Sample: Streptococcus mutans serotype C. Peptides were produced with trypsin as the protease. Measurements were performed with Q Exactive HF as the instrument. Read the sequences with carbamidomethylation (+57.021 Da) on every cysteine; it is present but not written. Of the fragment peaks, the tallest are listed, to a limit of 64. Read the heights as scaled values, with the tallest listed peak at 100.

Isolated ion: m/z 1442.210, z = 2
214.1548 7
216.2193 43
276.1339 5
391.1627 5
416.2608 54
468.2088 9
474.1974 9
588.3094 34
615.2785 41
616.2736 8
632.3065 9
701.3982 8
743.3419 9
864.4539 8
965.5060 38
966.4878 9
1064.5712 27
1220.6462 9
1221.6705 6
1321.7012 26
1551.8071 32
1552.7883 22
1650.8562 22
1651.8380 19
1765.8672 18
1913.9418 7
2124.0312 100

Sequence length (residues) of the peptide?
Residue count: 26.

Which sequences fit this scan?
QIENFQPNFDVTETGVVTYIGDGIAR [0.99]

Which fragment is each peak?
2124.0312: y20, 416.2608: y4, 615.2785: b5-NH3, 965.5060: y9, 588.3094: y6, 1551.8071: y15, 1064.5712: y10, 1321.7012: y13, 1650.8562: y16, 1765.8672: y17, 632.3065: b5, 1220.6462: y12, 743.3419: b6-NH3, 474.1974: int(PNFD), 468.2088: b4-NH3, 864.4539: y8, 701.3982: y7, 214.1548: a2, 391.1627: int(ENF), 276.1339: int(FQ)

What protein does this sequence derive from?
ATP synthase subunit alpha (atpA, P95787), residues 15 to 40.